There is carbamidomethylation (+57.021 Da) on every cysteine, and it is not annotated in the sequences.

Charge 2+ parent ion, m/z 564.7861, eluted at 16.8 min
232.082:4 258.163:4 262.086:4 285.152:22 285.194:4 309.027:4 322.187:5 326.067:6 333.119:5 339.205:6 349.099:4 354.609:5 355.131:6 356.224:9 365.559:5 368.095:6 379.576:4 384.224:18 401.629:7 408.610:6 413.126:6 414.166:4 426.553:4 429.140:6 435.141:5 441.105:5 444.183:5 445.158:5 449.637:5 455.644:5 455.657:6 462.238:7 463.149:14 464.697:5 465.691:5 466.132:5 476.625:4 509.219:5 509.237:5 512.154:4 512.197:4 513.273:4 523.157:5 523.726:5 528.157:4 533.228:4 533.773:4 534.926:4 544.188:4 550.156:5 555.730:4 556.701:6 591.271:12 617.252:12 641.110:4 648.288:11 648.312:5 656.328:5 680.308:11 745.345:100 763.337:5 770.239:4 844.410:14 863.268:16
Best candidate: ANVVPGEGGSGGK
P(correct): 90%
Modifications: none; Formula: C46H77N15O18; Intensity explained: 37%; Backbone bonds with an ion: 5 of 12; From protein: Probable peptidoglycan D,D-transpeptidase FtsI (ftsI, B8H0A0); Location: 464-476; Protein's organism: Caulobacter vibrioides; Order not fixed by the main ion series: A1-V3, G8-K13
Peak labels: 285.152 b3 | 384.224 b4 | 462.238 y6 | 591.271 y7 | 648.288 y8 | 745.345 y9 | 844.410 y10

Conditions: Species of origin: Caulobacter vibrioides NA1000. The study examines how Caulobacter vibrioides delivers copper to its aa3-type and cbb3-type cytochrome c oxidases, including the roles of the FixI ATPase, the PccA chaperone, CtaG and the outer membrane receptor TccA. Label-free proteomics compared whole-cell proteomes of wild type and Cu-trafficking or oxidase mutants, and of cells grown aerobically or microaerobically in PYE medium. Conditions of this sample: strain: NA1000; material: whole cells. Enzyme used for proteolysis: trypsin. Measurements were performed with timsTOF Pro as the instrument.